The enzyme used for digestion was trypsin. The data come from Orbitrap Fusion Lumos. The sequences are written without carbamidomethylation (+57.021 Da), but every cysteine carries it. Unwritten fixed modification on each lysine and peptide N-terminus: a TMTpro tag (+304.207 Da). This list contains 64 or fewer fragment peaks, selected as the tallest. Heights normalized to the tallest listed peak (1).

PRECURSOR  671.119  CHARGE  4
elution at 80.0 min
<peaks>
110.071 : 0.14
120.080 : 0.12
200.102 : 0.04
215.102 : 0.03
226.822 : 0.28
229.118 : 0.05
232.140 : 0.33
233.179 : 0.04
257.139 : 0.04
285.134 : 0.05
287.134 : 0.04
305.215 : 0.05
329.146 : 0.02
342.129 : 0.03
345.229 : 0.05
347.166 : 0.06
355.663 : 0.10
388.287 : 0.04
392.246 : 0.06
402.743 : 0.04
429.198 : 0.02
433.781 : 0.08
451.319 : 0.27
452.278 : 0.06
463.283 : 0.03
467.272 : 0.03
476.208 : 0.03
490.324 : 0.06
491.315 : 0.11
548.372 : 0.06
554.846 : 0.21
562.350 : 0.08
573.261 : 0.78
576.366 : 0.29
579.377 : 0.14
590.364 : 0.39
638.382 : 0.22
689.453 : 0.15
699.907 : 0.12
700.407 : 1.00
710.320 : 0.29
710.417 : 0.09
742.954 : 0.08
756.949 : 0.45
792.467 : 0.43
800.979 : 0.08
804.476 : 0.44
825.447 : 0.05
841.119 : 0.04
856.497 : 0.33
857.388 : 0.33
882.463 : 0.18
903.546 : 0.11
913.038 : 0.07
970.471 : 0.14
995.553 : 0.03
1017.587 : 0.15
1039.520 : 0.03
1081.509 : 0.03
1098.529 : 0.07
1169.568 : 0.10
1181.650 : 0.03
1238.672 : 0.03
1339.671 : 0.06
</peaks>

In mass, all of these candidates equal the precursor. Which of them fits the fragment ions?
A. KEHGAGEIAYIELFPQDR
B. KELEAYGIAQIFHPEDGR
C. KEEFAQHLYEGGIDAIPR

Answer: B

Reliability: very high, 99%
Fragment matches:
700.41,b7++
573.26,y5
756.95,b8++
792.47,b9++
590.36,b5++
856.50,b10++
232.14,y2
857.39,y7
710.32,y6
554.85,b4++
110.07,immonium H
970.47,y8
120.08,immonium F
355.66,y6++
1169.57,y10
433.78,b2++
1098.53,y9
913.04,b11++
490.32,b3++
347.17,y3
1339.67,y12
285.13,int(FH)
305.22,cleaved tag
257.14,int(FH-CO)
287.13,y5++
200.10,int(AQ)
1081.51,y9-NH3
476.21,y4
342.13,int(PED)
429.20,y7++